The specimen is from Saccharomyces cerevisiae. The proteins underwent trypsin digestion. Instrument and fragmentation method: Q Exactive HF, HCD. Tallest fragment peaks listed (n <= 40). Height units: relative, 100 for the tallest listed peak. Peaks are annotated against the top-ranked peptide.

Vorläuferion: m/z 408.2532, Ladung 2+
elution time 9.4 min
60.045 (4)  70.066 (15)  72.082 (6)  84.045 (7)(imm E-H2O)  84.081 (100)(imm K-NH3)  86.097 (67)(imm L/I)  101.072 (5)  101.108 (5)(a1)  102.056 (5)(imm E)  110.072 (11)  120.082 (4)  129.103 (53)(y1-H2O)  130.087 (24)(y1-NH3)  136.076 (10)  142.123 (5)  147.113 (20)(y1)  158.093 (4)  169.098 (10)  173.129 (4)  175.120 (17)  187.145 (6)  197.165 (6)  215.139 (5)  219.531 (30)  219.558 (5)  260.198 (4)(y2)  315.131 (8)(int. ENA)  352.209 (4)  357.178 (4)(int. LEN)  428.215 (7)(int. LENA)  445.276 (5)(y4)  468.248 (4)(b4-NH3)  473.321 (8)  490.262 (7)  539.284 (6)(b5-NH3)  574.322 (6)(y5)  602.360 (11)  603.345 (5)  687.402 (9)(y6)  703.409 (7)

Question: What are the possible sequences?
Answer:
  KLENAIK (99%)

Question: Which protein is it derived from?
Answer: Protein SDA1 (SDA1, P53313), residues 305 to 311 (not unique: other genes encoding it, 1).